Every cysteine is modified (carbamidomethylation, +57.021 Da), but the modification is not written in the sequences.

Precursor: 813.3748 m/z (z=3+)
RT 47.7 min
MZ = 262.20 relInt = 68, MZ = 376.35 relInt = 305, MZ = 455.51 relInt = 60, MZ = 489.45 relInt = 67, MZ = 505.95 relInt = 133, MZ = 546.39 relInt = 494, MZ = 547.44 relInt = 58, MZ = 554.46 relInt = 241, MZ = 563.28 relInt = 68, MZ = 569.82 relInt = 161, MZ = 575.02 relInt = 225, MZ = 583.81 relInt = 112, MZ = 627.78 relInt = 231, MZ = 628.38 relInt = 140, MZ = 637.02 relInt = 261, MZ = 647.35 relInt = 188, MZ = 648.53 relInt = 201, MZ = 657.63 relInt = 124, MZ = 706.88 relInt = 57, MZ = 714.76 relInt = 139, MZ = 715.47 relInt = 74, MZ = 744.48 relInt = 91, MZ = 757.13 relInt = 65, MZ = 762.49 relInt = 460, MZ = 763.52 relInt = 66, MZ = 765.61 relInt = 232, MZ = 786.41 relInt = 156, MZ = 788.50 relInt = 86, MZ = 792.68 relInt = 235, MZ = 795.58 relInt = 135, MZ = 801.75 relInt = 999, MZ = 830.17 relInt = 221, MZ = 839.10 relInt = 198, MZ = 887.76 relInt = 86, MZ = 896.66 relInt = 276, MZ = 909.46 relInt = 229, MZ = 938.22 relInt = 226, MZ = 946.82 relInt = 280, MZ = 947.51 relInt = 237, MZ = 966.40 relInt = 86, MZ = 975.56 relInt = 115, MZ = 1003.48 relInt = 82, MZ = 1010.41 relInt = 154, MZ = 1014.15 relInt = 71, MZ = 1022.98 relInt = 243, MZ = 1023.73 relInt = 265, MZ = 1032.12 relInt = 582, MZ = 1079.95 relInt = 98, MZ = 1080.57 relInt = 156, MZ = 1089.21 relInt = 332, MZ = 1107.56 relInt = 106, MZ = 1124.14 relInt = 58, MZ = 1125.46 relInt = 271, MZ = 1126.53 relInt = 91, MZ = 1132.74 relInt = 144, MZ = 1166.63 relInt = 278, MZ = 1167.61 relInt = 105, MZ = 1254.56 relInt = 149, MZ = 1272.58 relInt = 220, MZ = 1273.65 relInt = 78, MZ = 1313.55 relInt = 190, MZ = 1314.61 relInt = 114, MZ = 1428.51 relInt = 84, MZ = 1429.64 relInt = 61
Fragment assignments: 262.20 y2+; 376.35 y3+; 489.45 y4+; 546.39 y5+; 647.35 y6+; 762.49 y7+; 909.46 y8+; 455.51 y8++; 1010.41 y9+; 505.95 y9++; 1125.46 y10+; 563.28 y10++; 1272.58 y11+; 637.02 y11++; 788.50 b7+; 1003.48 b9+; 1166.63 b10+; 583.81 b10++; 1313.55 b11+; 657.63 b11++; 714.76 b12++; 765.61 b13++; 839.10 b14++; 896.66 b15++; 1032.12 b18++; 1089.21 b19++; 1132.74 b20++; 744.48 y7-H2O+; 1107.56 y10-H2O+; 554.46 y10-H2O++; 1254.56 y11-H2O+; 575.02 b10-H2O++; 648.53 b11-H2O++; 830.17 b14-H2O++; 1022.98 b18-H2O++; 975.56 b17++ or a9+; 547.44 y5+ iso1; 763.52 y7+ iso1; 1126.53 y10+ iso1; 1167.61 b10+ iso1; 1273.65 y11+ iso1; 1314.61 b11+ iso1
Proposed peptide: FGVAHIYNTYFDTM[Oxidation]DTGLNSR
Confidence in the match: very high, 99%
Modified residues: oxidation on M14; Chemical formula: C108H156N28O35S; Mass error: +0.7 ppm; Intensity explained: 66%; Cleavages seen: 13 of 20; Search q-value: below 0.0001; Observed mass: 2437.103 Da

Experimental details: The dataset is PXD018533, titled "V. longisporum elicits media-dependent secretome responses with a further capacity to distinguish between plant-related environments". Sample organism: Verticillium longisporum. Conditions of this sample: strain: Vl43; material: culture supernatant (exoproteome); medium: simulated xylem medium; time: 4 days in test medium after 4 days pre-culture. The proteins were cleaved with trypsin. Data were collected with CID fragmentation on LTQ Orbitrap Velos. Fragments were measured at unit resolution, so match them within 0.5 m/z.